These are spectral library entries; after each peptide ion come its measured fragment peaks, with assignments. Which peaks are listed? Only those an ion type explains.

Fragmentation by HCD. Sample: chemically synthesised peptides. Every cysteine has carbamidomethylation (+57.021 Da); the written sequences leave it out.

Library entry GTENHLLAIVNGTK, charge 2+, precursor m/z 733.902
1320.702 2.0 (b13)
1179.690 1.8 (y11)
1162.622 2.6 (b11)
1065.646 6.2 (y10)
1048.579 7.1 (b10)
949.512 9.7 (b9)
928.583 20.0 (y9)
836.429 9.9 (b8)
815.500 30.7 (y8)
765.389 12.1 (b7)
737.397 1.7 (a7)
724.898 100.0 (parent-H2O^2+)
705.390 3.9 (y13^2+)
702.415 20.7 (y7)
654.868 8.4 (y12^2+)
652.306 21.8 (b6)
646.354 2.0 (y12-NH3^2+)
645.862 3.3 (y12-H2O^2+)
635.279 2.5 (b6-NH3)
634.296 3.2 (b6-H2O)
631.377 8.8 (y6)
624.311 5.7 (a6)
590.347 14.7 (y11^2+)
581.831 2.8 (y11-NH3^2+)
539.221 15.0 (b5)
533.325 11.8 (y10^2+)
521.210 2.2 (b5-H2O)
518.294 13.5 (y5)
511.227 8.0 (a5)
419.225 12.4 (y4)
305.182 7.4 (y3)
270.108 2.2 (b3-H2O)
248.161 3.6 (y2)
147.113 4.7 (y1)
129.102 2.6 (y1-H2O)
Chance of being right: 99%

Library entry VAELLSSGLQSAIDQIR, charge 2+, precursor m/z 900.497
1500.844 5.0 (y14)
1387.752 32.8 (y13)
1274.669 100.0 (y12)
1257.636 3.8 (y12-NH3)
1256.663 6.2 (y12-H2O)
1187.639 44.7 (y11)
1100.604 45.7 (y10)
1043.587 13.3 (y9)
930.501 26.8 (y8)
913.472 6.0 (y8-NH3)
912.485 3.0 (y8-H2O)
802.442 27.8 (y7)
739.401 3.4 (b8-H2O)
715.409 11.1 (y6)
644.376 8.4 (y5)
531.289 14.7 (y4)
526.324 6.1 (b5)
498.329 5.4 (a5)
427.255 10.7 (internal-AELL)
416.261 22.9 (y3)
413.239 25.1 (b4)
385.245 9.5 (a4)
314.171 23.1 (internal-AEL)
300.155 48.6 (b3)
288.202 3.7 (y2)
243.134 7.5 (internal-EL)
227.176 4.4 (internal-LL)
201.087 7.4 (internal-AE)
175.119 9.3 (y1)
171.113 22.0 (b2)
143.118 6.6 (a2)
Chance of being right: 99%

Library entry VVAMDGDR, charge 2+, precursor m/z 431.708
763.340 13.3 (y7)
664.272 100.0 (y6)
647.246 3.2 (y6-NH3)
646.264 1.4 (y6-H2O)
593.235 17.7 (y5)
576.207 1.2 (y5-NH3)
462.194 12.4 (y4)
445.168 3.7 (y4-NH3)
347.167 36.6 (y3)
330.141 2.6 (y3-NH3)
288.083 1.3 (internal-DGD)
273.119 1.6 (y2-NH3)
270.181 4.7 (b3)
203.085 1.9 (internal-AM)
199.144 24.5 (b2)
175.119 16.6 (y1)
171.149 71.5 (a2)
158.093 2.2 (y1-NH3)
Chance of being right: 99%